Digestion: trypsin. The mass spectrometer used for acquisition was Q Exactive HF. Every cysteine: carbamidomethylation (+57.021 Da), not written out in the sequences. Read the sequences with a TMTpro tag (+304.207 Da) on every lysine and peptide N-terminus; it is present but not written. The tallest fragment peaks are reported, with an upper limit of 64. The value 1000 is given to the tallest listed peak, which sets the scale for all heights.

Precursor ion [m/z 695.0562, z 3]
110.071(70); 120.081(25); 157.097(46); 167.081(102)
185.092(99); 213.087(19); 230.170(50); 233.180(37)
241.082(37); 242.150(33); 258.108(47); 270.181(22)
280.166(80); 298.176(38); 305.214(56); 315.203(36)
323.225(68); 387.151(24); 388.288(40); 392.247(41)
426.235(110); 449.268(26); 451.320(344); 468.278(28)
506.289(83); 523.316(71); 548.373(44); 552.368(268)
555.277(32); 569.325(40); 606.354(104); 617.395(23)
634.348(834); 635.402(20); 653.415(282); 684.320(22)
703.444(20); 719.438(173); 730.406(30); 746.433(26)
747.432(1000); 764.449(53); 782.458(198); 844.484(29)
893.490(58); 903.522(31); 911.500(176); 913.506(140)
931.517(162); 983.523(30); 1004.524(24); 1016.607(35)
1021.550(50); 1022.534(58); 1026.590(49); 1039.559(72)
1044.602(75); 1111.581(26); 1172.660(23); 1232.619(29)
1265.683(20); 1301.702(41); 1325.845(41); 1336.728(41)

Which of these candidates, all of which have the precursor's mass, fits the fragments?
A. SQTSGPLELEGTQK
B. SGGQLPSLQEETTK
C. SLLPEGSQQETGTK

SGGQLPSLQEETTK, candidate B. Matched b and y ion counts: 2 for A, 17 for B and 3 for C.

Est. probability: 99%
Fragment annotation:
  451.32 y(1)
  552.37 y(2)
  653.42 y(3)
  782.46 y(4)
  911.50 y(5)
  1039.56 y(6)
  1336.73 y(9)
  392.25 b(1)
  449.27 b(2)
  506.29 b(3)
  634.35 b(4)
  747.43 b(5)
  844.48 b(6)
  931.52 b(7)
  1044.60 b(8)
  1172.66 b(9)
  1301.70 b(10)
  635.40 y(3)-H2O
  764.45 y(4)-H2O
  893.49 y(5)-H2O
  1021.55 y(6)-H2O
  1022.53 y(6)-NH3
  730.41 b(5)-NH3
  913.51 b(7)-H2O
  1026.59 b(8)-H2O
  606.35 a(4)
  719.44 a(5)
  903.52 a(7)
  1016.61 a(8)
  157.10 int(PS-CO)
  167.08 int(PS-H2O)
  185.09 int(PS)
  242.15 int(QL)
  258.11 int(QE)
  280.17 int(LPS-H2O)
  298.18 int(LPS)
  387.15 int(QEE)
  426.24 int(QLPS)
  555.28 int(PSLQE)
  684.32 int(PSLQEE)
  305.21 tag ion